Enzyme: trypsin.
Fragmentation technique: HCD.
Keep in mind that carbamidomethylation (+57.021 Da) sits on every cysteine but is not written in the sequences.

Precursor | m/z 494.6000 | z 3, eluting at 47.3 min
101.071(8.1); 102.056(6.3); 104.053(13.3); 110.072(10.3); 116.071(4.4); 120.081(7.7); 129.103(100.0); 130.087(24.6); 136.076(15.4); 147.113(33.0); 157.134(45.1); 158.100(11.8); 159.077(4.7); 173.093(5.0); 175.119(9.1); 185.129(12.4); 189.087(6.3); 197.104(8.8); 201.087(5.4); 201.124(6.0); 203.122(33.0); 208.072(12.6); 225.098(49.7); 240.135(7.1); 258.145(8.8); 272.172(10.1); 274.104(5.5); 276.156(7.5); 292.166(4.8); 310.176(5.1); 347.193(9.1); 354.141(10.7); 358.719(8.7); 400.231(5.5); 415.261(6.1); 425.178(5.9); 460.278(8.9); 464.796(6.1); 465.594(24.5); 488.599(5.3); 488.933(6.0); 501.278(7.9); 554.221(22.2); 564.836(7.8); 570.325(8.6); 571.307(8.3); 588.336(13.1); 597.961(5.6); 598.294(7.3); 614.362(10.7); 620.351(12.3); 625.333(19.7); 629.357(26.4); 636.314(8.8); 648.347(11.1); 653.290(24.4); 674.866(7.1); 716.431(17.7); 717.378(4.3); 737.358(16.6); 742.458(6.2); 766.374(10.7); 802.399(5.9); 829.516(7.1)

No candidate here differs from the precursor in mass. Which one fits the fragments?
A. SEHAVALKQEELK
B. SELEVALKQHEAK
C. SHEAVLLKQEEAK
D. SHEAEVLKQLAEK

D = SHEAEVLKQLAEK. The counts of b and y ions that match are 4 for A, 2 for B, 7 for C and 18 for D.

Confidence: 0.90
Labelled peaks:
| m/z | ion |
|---|---|
| 101.07 | imm(Q) |
| 102.06 | imm(E) |
| 110.07 | imm(H) |
| 129.10 | y1-H2O+ |
| 130.09 | y1-NH3+ |
| 147.11 | y1+ |
| 157.13 | int. LA-CO |
| 173.09 | int. EA-CO |
| 185.13 | int. LA |
| 197.10 | a2+ |
| 201.09 | int. EA |
| 225.10 | b2+ |
| 258.15 | y2-H2O+ |
| 276.16 | y2+ |
| 347.19 | y3+ |
| 354.14 | b3+ |
| 358.72 | y6++ |
| 415.26 | y7++ |
| 425.18 | b4+ |
| 460.28 | y4+ |
| 464.80 | y8++ |
| 465.59 | y12+++ |
| 488.60 | precursor-H2O+++ |
| 488.93 | precursor-NH3+++ |
| 554.22 | b5+ |
| 564.84 | y10++ |
| 570.33 | y5-H2O+ |
| 571.31 | y5-NH3+ |
| 588.34 | y5+ |
| 620.35 | y11-H2O++ |
| 629.36 | y11++ |
| 653.29 | b6+ |
| 716.43 | y6+ |
| 766.37 | b7+ |
| 829.52 | y7+ |